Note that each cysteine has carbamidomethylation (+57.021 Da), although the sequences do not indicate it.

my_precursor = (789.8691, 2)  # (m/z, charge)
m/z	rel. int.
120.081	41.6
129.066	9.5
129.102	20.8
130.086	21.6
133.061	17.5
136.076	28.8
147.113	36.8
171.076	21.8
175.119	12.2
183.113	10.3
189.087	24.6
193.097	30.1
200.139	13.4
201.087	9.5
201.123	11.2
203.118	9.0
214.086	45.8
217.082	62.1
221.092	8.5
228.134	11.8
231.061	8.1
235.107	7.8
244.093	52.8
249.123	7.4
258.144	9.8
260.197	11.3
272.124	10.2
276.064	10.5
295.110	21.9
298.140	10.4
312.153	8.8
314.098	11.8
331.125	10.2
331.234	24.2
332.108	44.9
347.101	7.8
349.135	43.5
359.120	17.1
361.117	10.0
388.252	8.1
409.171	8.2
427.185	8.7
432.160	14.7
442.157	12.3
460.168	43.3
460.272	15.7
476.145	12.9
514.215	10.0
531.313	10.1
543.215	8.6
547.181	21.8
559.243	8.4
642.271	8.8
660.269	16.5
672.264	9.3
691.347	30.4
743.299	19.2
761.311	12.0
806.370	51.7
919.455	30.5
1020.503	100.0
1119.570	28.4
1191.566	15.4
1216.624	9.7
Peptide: TDDQVTIDCAEAIK, probability 0.99
Elemental formula: C64H107N17O27S
Precursor mass error: -0.4 ppm
Share of listed intensity explained: 60%
Observed mass: 1577.724 Da
Order taken from the database: T1-D2
What each peak is: y1+ 147.113, y2+ 260.197, y3+ 331.234, y4+ 460.272, y5+ 531.313, y6+ 691.347, y7+ 806.370, y8+ 919.455, y9+ 1020.503, y10+ 1119.570, b2+ 217.082, b3+ 332.108, b4+ 460.168, y1-H2O+ 129.102, y1-NH3+ 130.086, b3-H2O+ 314.098, b4-H2O+ 442.157, b6-H2O+ 642.271, a2+ 189.087, int VT-H2O 183.113, int QV-CO 200.139, int AE 201.087, int VT 201.123, int QV 228.134, int DD 231.061, int DQ 244.093, int AEA 272.124, int DC 276.064, int DCA 347.101, int DDQ 359.120, int CAE 361.117, int DCAE 476.145

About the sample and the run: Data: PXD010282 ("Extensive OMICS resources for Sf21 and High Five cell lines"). Organisms in this study: Spodoptera frugiperda and Trichoplusia ni. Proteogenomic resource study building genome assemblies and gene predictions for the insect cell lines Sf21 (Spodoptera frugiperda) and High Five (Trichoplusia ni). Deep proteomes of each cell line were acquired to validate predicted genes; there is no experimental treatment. Experimental condition: strain: Sf21; material: cells; extract: tryptic peptides, high pH reversed-phase prefractionated; method: MaxQuant Andromeda peak list, HCD FTMS. The proteins were cleaved with trypsin. Charge deconvolution was applied to those fragments whose charge was readable.